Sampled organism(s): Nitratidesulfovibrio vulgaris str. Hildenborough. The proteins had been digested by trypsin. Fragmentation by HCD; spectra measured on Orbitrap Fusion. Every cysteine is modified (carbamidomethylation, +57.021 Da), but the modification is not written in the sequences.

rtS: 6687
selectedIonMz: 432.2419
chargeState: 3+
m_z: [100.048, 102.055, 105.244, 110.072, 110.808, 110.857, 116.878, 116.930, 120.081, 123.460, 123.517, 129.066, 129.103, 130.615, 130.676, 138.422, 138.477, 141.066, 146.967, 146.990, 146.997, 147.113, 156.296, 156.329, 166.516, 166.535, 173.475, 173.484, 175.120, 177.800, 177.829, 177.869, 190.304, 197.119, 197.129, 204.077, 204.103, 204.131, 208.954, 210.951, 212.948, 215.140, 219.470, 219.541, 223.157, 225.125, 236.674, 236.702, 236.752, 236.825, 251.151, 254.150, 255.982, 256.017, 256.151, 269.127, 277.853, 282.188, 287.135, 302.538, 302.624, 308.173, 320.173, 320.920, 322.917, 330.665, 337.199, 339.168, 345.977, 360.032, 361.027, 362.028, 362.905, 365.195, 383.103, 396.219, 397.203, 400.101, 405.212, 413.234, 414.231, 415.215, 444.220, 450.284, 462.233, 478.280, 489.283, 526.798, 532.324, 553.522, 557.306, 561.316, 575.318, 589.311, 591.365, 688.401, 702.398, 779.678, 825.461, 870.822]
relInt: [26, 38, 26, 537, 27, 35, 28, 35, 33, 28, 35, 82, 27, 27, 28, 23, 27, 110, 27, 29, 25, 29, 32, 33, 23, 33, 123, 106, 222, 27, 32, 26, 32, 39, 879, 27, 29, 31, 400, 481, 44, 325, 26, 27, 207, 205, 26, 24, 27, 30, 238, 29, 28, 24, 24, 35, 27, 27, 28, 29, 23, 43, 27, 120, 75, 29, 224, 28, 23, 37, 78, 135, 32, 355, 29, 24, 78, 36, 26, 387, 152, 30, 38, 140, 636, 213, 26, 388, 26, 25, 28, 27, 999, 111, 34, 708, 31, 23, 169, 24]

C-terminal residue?
R = arginine.

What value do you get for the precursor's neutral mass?
1293.704 Da, which is the difference m/z − 1.00728 multiplied by 3.

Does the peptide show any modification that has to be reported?
No modifications to list.

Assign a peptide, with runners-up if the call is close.
ELGGLHILGTER
Conf.: 99%

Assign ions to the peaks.
y1+ at 175.120, y3+ at 405.212, y4+ at 462.233, y5+ at 575.318, y6+ at 688.401, y7+ at 825.461, y7++ at 413.234, y10++ at 526.798, y2-NH3+ at 287.135, y4-H2O+ at 444.220, y5-H2O+ at 557.306, y9-H2O++ at 489.283, b2-H2O+ at 225.125, b4-H2O+ at 339.168, b6-H2O+ at 589.311, b7-H2O+ at 702.398, a1+ at 102.055, a2+ at 215.140, internal-LH-CO at 223.157, internal-LH at 251.151, internal-GLH at 308.173, internal-GGLH at 365.195, Imm-H at 110.072

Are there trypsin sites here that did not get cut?
No missed sites.

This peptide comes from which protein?
Protein translocase subunit SecA (secA, Q72DV4), residues 503 to 514.

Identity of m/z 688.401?
The m/z 688.401 peak is y6+, meaning the last 6 residues (ILGTER), charge 1+.